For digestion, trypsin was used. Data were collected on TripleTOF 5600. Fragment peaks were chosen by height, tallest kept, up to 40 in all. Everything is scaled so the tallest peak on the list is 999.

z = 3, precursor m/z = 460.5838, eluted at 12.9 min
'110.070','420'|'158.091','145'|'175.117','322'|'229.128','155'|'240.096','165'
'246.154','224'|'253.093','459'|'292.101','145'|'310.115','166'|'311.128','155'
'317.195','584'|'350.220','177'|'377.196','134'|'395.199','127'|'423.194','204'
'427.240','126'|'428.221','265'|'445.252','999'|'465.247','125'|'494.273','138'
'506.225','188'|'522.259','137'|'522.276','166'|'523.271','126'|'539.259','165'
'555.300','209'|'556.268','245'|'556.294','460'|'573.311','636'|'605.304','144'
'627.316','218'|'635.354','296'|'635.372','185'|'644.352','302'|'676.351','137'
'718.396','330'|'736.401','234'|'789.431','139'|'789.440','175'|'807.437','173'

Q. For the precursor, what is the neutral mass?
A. 1378.730 Da [(m/z − 1.00728) × 3].

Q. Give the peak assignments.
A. 445.252 -> y4 | 573.311 -> y5 | 317.195 -> y3 | 556.294 -> y5-NH3 | 253.093 -> internal HD | 110.070 -> imm(H) | 718.396 -> b7-H2O | 175.117 -> y1 | 644.352 -> y6 | 635.354 -> b6 | 428.221 -> y4-NH3 | 736.401 -> b7 | 246.154 -> y2 | 627.316 -> y6-NH3 | 350.220 -> b3 | 807.437 -> b8 | 310.115 -> internal HDG | 229.128 -> y2-NH3 | 158.091 -> y1-NH3 | 789.431 -> b8-H2O | 494.273 -> a5 | 522.259 -> b5 | 427.240 -> y4-H2O | 523.271 -> b10-H2O 2+ | 465.247 -> b4

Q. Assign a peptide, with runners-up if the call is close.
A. LVHDGLTAQQAAR, probability 0.99

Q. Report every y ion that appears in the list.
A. y1, y2, y3, y4, y5 and y6.

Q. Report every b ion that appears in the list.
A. b3, b4, b5, b6, b7 and b8.

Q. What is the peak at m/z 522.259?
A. The ion b5 accounts for m/z 522.259: the first 5 residues (LVHDG), charge 1+.